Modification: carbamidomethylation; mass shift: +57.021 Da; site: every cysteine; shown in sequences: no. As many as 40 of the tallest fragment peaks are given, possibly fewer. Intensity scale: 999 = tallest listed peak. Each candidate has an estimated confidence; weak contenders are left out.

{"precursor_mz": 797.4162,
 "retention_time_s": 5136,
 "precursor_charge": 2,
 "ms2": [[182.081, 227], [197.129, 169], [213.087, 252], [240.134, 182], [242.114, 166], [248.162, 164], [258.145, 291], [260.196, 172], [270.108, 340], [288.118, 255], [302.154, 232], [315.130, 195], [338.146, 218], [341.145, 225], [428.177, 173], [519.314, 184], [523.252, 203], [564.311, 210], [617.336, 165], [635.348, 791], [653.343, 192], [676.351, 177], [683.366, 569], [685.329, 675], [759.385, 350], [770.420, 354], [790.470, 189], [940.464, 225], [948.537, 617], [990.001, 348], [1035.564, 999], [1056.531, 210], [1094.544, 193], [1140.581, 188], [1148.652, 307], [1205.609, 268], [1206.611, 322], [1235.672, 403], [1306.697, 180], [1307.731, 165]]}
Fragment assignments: 248.162: y2+ +TK, 519.314: y5+ +TGL, 790.470: y8+ +SAL, 948.537: y10+ +GT, 1035.564: y11+ +S, 1148.652: y12+ +L, 1235.672: y13+ +S, 1306.697: y14+ +A, 288.118: b3+ +DAT, 270.108: b3-H2O+, 341.145: b4-H2O+, 428.177: b5-H2O+, 685.329: b8-H2O+, 240.134: internal LSG-H2O, 258.145: internal LSG
Assignment: DATASLSGTSALTGLTK
Confidence: almost certain, 99%
Competing matches: -
Calculated monoisotopic mass: 1592.8257 Da | Precursor mass error: -4.9 ppm | Explained intensity: 44% | Bonds covered: 8 of 16 | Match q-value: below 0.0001 | Neutral mass: 1592.818 Da | Order taken from the database: D1-T3, G8-T9, S10-L12, T13-L15, T16-K17

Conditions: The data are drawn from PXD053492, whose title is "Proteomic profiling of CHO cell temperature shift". The sample was prepared from Cricetulus griseus. Conditions of this sample: strain: CHO-K1 (monoclonal antibody producing); material: cells; medium: SFM-II; treatment: temperature shift to 31 °C. Proteins were proteolysed with trypsin. The spectra come from Orbitrap Eclipse, and fragmentation was by HCD.